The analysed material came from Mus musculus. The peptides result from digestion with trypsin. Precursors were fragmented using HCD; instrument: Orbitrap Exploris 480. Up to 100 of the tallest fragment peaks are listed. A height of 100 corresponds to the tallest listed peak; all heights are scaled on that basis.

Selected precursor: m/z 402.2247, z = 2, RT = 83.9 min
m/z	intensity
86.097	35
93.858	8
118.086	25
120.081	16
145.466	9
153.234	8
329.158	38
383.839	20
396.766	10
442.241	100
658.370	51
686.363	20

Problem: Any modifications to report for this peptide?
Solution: No modifications to list.

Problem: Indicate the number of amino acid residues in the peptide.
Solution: Number of residues: 7.

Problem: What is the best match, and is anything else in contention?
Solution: RGDLPFV - 95%

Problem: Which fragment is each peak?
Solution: imm. L/I at 86.097; y1 at 118.086; imm. F at 120.081; b3 at 329.158; b4 at 442.241; a6 at 658.370; b6 at 686.363

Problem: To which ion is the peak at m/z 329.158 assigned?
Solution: The ion observed at m/z 329.158 is b3. It represents the first 3 residues (RGD), charge 1+.